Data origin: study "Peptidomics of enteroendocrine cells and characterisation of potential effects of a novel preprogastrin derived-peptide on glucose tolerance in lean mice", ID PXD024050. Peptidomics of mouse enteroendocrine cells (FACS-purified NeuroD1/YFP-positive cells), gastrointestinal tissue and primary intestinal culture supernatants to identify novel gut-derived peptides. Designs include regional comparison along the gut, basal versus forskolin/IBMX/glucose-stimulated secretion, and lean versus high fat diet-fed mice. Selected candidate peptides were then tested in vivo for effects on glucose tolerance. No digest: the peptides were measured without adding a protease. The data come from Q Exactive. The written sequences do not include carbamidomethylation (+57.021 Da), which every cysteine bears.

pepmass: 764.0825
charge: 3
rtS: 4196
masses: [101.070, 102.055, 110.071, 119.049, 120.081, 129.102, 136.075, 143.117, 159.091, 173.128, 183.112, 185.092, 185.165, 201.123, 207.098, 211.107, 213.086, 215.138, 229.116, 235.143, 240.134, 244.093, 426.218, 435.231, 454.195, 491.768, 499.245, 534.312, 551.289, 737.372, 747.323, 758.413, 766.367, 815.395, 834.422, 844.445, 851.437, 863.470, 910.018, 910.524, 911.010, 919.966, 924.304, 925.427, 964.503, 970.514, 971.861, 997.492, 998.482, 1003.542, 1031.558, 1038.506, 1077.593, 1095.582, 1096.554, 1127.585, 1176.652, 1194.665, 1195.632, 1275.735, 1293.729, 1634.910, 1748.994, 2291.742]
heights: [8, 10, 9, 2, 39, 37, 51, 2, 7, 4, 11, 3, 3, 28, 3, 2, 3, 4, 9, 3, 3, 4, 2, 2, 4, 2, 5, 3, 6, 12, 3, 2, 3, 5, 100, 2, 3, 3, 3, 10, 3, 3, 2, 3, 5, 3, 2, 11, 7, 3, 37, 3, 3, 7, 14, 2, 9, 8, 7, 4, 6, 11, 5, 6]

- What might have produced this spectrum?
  {"EVGGEALGRLLVVYPWTQRF": "99%"}

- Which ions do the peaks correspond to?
  101.070 = imm Q | 102.055 = a1 | 120.081 = imm F | 136.075 = imm Y | 159.091 = imm W | 201.123 = a2 | 211.107 = b2-18 | 229.116 = b2 | 244.093 = int GGE | 426.218 = b9-18^2 | 435.231 = b9^2 | 454.195 = b5-18 | 491.768 = b10^2 | 499.245 = y7^2 | 551.289 = y4 | 737.372 = y5 | 758.413 = parent-17^3 | 834.422 = y6 | 851.437 = b9-18 | 910.018 = y15^2 | 964.503 = b10-18 | 997.492 = y7 | 1031.558 = y18^2 | 1077.593 = b11-18 | 1096.554 = y8 | 1176.652 = b12-18 | 1194.665 = b12 | 1195.632 = y9 | 1275.735 = b13-18 | 1293.729 = b13 | 1634.910 = y13

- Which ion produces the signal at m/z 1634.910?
  The peak at m/z 1634.910 belongs to y13, i.e. the last 13 residues (GRLLVVYPWTQRF), charge 1+.

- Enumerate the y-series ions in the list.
  y4, y5, y6, y7, y8, y9, y13, y15 and y18.